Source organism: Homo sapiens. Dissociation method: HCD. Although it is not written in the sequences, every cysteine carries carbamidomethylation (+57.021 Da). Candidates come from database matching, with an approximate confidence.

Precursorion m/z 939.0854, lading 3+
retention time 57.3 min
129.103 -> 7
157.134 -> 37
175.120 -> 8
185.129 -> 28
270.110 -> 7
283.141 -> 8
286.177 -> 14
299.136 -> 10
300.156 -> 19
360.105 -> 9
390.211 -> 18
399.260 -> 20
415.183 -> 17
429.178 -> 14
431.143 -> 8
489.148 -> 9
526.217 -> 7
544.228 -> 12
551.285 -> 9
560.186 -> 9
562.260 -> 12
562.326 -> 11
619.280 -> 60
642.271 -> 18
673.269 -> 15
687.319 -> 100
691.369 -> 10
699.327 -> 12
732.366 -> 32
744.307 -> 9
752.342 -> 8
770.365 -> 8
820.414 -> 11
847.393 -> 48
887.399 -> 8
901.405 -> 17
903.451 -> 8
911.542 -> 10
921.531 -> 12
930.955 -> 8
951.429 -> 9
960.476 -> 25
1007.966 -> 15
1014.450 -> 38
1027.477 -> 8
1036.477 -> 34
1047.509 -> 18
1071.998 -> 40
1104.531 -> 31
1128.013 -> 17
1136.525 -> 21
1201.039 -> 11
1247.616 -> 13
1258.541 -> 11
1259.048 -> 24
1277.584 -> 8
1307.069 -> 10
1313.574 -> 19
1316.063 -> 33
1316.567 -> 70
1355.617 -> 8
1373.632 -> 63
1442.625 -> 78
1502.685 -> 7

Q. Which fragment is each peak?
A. 687.32 y15++ | 1442.63 b14 | 1316.57 y27++ isotope | 1373.63 y15 | 619.28 y7 | 847.39 y9 | 1072.00 y23++ | 1014.45 b10 | 157.13 a2 | 1036.48 y22++ | 1316.06 y27++ | 732.37 y8 | 1104.53 y12 | 185.13 b2 | 960.48 y10 | 1136.53 y24++ | 1313.57 b13 | 300.16 b3 | 1047.51 y11 | 390.21 y4 | 901.41 y19++ | 415.18 b4 | 1128.01 y24-NH3++ | 1007.97 y21++ | 673.27 b6 | 429.18 int PAME | 562.26 y6 | 544.23 b5 | 1201.04 y25++ | 1307.07 y27-H2O++ | 360.11 int DDE | 744.31 b7 | 489.15 int DDEE | 175.12 y1 | 1355.62 y15-H2O | 1027.48 y22-H2O++ | 1502.69 y16 | 270.11 int PGN(+0.98) | 526.22 b5-H2O

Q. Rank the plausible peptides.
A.
* ALDDEEAGGRPAMEPGN(+0.98)GSLDLGGDSAGR	very strong, 99%